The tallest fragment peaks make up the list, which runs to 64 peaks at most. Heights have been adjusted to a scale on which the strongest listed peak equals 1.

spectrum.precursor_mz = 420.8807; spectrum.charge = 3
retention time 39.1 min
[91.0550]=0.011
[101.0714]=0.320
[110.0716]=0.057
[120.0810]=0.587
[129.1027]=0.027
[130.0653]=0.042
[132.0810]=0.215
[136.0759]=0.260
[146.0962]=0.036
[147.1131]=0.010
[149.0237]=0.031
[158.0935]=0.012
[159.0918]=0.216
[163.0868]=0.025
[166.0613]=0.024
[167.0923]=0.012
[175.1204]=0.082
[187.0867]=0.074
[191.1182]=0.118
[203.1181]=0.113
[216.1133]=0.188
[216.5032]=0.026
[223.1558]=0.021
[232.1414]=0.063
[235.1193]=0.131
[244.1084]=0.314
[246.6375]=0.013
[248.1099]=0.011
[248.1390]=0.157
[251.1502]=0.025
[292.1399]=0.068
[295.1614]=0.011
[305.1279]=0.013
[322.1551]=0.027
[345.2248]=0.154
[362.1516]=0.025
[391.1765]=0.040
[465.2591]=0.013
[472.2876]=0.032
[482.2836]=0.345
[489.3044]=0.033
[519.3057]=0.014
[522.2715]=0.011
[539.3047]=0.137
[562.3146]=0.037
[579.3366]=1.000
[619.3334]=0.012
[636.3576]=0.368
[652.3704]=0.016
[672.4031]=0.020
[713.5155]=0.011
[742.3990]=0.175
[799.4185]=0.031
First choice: (cam)-AFGWYPHLGR, 0.70 / other, 0.30
Observed mass: 1259.620 Da
Peak assignments: y1 +R = 175.1204, y2 +G = 232.1414, y3 +L = 345.2248, y4 +H = 482.2836, y5 +P = 579.3366, y6 +Y = 742.3990, y1-17 = 158.0935, y4-17 = 465.2591, y5-17 = 562.3146, a1 = 101.0714, a2 = 248.1390, internal-GW-28 = 216.1133, internal-HL-28 = 223.1558, internal-PH = 235.1193, internal-GW = 244.1084, internal-HL = 251.1502, internal-FGW = 391.1765, imm H = 110.0716, imm F = 120.0810, imm Y = 136.0759, imm W = 159.0918

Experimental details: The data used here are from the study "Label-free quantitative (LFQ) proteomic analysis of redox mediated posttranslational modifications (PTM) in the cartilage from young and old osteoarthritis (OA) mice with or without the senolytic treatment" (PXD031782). The sample was sourced from Mus musculus. Protease for the digest: trypsin. Measured on Q Exactive HF.